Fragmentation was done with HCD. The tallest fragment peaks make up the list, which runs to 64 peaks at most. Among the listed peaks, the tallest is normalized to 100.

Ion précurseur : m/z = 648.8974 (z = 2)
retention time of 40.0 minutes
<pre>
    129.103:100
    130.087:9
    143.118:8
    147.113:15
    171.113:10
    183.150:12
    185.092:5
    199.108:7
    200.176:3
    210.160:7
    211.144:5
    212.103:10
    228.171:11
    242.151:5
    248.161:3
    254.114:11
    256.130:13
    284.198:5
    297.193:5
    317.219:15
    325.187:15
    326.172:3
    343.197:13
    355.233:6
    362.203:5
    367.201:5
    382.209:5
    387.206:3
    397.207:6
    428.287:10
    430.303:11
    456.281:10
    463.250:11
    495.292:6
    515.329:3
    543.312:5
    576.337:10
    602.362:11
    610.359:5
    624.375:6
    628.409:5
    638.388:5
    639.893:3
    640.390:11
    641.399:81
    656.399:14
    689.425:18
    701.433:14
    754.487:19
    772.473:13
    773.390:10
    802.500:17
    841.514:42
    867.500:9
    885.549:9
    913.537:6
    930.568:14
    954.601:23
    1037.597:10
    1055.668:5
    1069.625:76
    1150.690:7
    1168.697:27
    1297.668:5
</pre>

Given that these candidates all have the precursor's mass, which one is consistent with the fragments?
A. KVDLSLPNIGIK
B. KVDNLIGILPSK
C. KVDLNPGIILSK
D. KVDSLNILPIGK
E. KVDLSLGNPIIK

KVDLSLPNIGIK, candidate A. Number of matched b and y ions: 17 for A, 7 for B, 9 for C, 10 for D and 14 for E.

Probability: 0.99
Annotated peaks: 129.103 (y1-H2O) | 641.399 (y6) | 1069.625 (y10) | 841.514 (y8) | 1168.697 (y11) | 954.601 (y9) | 754.487 (y7) | 317.219 (y3) | 147.113 (y1) | 325.187 (b3-H2O) | 656.399 (b6) | 343.197 (b3) | 228.171 (b2) | 430.303 (y4) | 640.390 (precursor-NH3²⁺) | 212.103 (PN internal) | 1037.597 (b10) | 171.113 (IG internal) | 456.281 (b4) | 428.287 (a4) | 576.337 (y11-NH3²⁺) | 867.500 (b8) | 130.087 (y1-NH3) | 143.118 (IG-CO internal) | 1150.690 (b11) | 210.160 (b2-H2O) | 495.292 (PNIGI internal) | 624.375 (y6-NH3) | 284.198 (IGI internal) | 543.312 (b5) | 638.388 (b6-H2O) | 211.144 (b2-NH3) | 382.209 (PNIG internal) | 639.893 (precursor-H2O²⁺) | 200.176 (a2) | 326.172 (b3-NH3)
Likely interfering peptide: SPALQILLTNTK (2+), giving 185.092 (b2) | 248.161 (y2) | 256.130 (b3) | 362.203 (y3) | 463.250 (y4) | 610.359 (b6) | 689.425 (y6) | 802.500 (y7) | 930.568 (y8)